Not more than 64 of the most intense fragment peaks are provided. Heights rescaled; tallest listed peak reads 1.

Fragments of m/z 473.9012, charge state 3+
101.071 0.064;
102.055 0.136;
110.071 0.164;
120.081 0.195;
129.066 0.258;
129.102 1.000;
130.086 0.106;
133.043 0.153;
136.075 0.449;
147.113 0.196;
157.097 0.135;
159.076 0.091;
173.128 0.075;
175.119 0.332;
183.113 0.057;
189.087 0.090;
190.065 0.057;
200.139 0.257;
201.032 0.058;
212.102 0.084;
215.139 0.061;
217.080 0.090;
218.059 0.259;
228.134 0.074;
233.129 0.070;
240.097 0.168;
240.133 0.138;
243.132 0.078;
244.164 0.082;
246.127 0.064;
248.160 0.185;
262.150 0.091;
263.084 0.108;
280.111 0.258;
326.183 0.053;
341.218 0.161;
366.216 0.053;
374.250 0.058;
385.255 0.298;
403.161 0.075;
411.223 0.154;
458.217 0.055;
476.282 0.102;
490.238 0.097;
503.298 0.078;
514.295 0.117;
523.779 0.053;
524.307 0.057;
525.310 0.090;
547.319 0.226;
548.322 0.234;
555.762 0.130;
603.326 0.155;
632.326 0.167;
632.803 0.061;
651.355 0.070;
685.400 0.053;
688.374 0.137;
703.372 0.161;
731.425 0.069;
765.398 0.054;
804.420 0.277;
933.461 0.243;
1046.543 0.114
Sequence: GVGC[Carbamidomethyl]LETAEEAKR
Est. probability: 99%
Mods: carbamidomethylation on C4
Calculated monoisotopic mass: 1418.6824 Da
Mass error: -0.4 ppm
Intensity explained: 30%
Bond coverage: 8 of 12
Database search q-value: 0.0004
Protein: Myosin-9 (Myh9, Q8VDD5)
Position in protein: 1376-1388
Observed mass: 1418.682 Da
Termini: one end was not made by the enzyme
Labelled peaks: 102.055 (immonium E); 129.102 (a(2)); 133.043 (immonium C(cam)); 157.097 (b(2)); 175.119 (y(1)); 374.250 (y(3)); 403.161 (internal C[Carbamidomethyl]LE); 503.298 (y(4)); 523.779 (y(9)^2); 703.372 (y(6)); 804.420 (y(7)); 933.461 (y(8)); 1046.543 (y(9))

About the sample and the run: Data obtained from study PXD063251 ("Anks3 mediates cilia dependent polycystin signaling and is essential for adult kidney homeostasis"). The material is from Mus musculus. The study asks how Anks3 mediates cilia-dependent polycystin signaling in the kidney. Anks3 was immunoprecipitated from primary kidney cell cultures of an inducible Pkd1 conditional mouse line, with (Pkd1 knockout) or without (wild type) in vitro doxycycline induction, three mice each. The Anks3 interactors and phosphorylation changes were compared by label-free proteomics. Enzymatic digestion was performed using trypsin. Data were collected on Q Exactive Plus.